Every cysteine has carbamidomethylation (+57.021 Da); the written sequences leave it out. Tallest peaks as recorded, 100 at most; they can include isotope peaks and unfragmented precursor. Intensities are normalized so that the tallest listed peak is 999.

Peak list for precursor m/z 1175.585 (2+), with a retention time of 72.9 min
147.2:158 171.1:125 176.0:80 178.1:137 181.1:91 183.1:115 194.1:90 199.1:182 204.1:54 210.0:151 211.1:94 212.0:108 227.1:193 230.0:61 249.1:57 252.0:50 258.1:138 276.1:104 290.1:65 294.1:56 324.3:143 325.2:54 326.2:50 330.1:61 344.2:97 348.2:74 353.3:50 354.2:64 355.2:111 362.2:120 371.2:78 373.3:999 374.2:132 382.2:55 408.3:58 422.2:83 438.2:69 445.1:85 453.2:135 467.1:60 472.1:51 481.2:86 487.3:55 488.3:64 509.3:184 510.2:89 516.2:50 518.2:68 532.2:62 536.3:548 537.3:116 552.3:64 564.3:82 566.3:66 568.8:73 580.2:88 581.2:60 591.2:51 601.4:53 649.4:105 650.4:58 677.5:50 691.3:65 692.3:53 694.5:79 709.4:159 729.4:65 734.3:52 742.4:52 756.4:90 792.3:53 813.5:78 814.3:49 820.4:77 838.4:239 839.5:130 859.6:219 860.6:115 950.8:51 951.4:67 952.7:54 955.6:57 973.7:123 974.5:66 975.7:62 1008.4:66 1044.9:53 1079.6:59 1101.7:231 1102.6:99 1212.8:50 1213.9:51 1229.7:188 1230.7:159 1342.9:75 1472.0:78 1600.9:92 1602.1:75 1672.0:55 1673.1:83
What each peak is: y3 373.3; y4 536.3; y10 1101.7; y7 859.6; y11 1229.7; y11 isotope 1230.7; y1 147.2; y2-18 258.1; y3 isotope 374.2; b2 171.1; y8 973.7; y4 isotope 537.3; y7 isotope 860.6; y3-18 355.2; y5 649.4; y2 276.1; y10 isotope 1102.6; y14 1600.9; y13 1472.0; y12 1342.9; y4-18 518.2; b9 1008.4; y8 isotope 974.5; y5 isotope 650.4; y8-18 955.6; y15 1672.0; y11-17 1212.8
Candidate sequences:
#1 GIPTYM(+15.99)AEEIQGANPILYPEK (very strong, 99%)
Molecular formula: C106H164N24O34S
Calculated monoisotopic mass: 2349.1562 Da
Intensity explained: 42%
Bond coverage: 14 of 20
Measured neutral mass: 2349.155 Da
Residues whose order the peaks leave open: G1-I2, P3-M6, G12-A13, P15-I16

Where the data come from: Peptides were generated by digestion with trypsin. Fragmentation type: HCD. Fragment tolerance: 0.5 m/z.